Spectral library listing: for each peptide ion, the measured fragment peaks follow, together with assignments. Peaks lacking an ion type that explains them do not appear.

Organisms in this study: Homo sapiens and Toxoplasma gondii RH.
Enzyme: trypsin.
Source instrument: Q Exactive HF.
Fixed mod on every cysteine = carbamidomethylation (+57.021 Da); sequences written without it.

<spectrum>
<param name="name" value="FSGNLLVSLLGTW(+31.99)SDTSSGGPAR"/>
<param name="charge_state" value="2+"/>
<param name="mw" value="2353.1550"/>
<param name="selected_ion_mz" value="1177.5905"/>
<mz_values>372.189 406.171 491.260 502.233 519.254 544.285 615.318 632.334 714.381 732.370 847.387 934.427 1135.474 1152.499 1253.530 1310.565 1423.646 1536.730 1623.766 1722.819</mz_values>
<intensity_values>17 13 18 18 28 13 30 28 24 135 22 43 126 36 147 934 610 169 999 450</intensity_values>
<label>"internal-SGNL" "b4" "a5" "b5-NH3" "b5" "y6" "b6-NH3" "b6" "b7-NH3" "y8" "y9" "y10" "y11-NH3" "y11" "y12" "y13" "y14" "y15" "y16" "y17"</label>
</spectrum>
Estimated confidence: 0.90

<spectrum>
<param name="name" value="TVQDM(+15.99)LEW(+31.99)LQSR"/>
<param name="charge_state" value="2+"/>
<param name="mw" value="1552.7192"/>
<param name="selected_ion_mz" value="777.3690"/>
<mz_values>173.129 175.120 390.212 503.297 668.303 721.368 832.396 850.408 963.496 1046.527 1110.530 1161.556 1289.620</mz_values>
<intensity_values>102 57 54 111 246 418 140 682 758 468 226 999 368</intensity_values>
<label>"a2" "y1" "y3" "y4" "y10-H2O++" "y5" "y6-H2O" "y6" "y7" "y8-CH4SO" "y8" "y9-CH4SO" "y10-CH4SO"</label>
</spectrum>
Estimated confidence: 0.90

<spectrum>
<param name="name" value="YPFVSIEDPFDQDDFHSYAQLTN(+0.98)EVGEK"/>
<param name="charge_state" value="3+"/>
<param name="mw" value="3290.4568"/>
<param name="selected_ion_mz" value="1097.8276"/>
<mz_values>120.081 217.134 233.129 245.129 261.124 333.178 344.196 360.155 390.183 408.192 432.246 445.191 479.267 507.262 543.279 561.289 576.285 594.289 603.244 658.299 676.314 718.267 777.363 836.426 890.449 951.441 982.937 1018.500 1089.542 1162.011 1171.021 1339.643 1476.697</mz_values>
<intensity_values>33 50 51 95 79 118 100 46 33 197 185 23 136 112 52 322 29 37 74 29 413 101 288 75 249 283 172 183 363 273 999 666 240</intensity_values>
<label>"Imm-F" "internal-PF-CO" "a2" "internal-PF" "b2" "y3" "internal-PFV" "internal-DPF" "b3-H2O" "b3" "y4" "internal-SIED" "a4" "b4" "y5-H2O" "y5" "b5-H2O" "b5" "internal-PFDQD" "y6-H2O" "y6" "internal-PFDQDD" "y7" "b7" "y8" "b8" "y17-NH3++" "y9" "y10" "y20-H2O++" "y20++" "y12" "y13"</label>
</spectrum>
Estimated confidence: 0.99